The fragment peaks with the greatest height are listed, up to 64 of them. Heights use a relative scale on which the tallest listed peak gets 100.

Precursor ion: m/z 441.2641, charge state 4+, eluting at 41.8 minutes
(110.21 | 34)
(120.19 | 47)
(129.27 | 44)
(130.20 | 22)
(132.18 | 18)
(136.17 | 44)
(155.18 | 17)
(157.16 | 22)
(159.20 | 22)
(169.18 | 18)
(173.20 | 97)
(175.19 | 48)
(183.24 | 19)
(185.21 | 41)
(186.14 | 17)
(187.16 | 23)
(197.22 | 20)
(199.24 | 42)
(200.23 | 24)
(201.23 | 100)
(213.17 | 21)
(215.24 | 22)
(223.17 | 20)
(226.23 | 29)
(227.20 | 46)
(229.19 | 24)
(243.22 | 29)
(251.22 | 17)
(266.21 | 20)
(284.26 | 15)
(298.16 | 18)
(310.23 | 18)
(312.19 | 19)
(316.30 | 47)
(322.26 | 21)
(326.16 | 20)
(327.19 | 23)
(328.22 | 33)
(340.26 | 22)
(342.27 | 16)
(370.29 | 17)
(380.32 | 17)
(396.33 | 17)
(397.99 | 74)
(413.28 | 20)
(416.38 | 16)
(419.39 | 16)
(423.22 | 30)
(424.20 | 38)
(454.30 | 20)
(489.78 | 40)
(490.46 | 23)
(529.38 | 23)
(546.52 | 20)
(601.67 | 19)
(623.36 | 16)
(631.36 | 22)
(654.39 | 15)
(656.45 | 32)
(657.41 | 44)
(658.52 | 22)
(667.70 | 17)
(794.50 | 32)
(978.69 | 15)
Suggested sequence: SLDINQIALHQLIKR - very high
Calculated monoisotopic mass: 1761.0261 Da; Precursor error: +0.7 ppm; Share of listed intensity explained: 41%; Bonds covered: 11 of 14; Precursor neutral mass: 1761.027 Da
Peak identities:
110.21	imm. H
157.16	y1-18
173.20	a2
175.19	y1
183.24	b2-18
201.23	b2
298.16	b3-18
316.30	b3
397.99	y6^2
416.38	y3
419.39	b8-18^2
454.30	y7^2
489.78	y8^2
529.38	y4
546.52	y9^2
654.39	b6-17
657.41	y5
658.52	y5 iso1
667.70	y11^2
794.50	y6 or b14^2
978.69	y8

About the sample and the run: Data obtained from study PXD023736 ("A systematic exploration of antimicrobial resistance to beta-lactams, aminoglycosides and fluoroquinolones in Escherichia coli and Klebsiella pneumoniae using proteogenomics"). Sample organism: Escherichia coli. Sample conditions: material: cell pellet; medium: Mueller-Hinton II broth; time: overnight culture. Proteins were digested with trypsin. Spectra were recorded on Orbitrap Fusion Lumos using HCD fragmentation. MS2 resolution: low (0.5 m/z tolerance).